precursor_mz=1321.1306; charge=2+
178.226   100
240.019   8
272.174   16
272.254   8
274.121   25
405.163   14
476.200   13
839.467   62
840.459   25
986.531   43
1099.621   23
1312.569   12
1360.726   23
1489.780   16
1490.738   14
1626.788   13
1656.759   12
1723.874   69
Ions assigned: 1723.874 is y14+, 839.467 is y7+, 986.531 is y8+, 274.121 is b2+, 1360.726 is y11+, 1099.621 is y9+, 272.174 is y2+, 1489.780 is y12+, 405.163 is b3+, 476.200 is b4+
Proposed sequence: SWMAAQDQPHENFIFPEEVLPR (confidence 90%)
Calculated mass: 2640.2431 Da | Cleavages seen: 10 of 21 | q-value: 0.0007 | Observed mass: 2640.247 Da

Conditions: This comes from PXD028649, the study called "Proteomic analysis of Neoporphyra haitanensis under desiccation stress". Source species: Pyropia haitanensis. Sample details: material: thalli; treatment: desiccation to 5% relative water content. The digest was prepared with trypsin. Data were collected with HCD fragmentation on Orbitrap Fusion Lumos.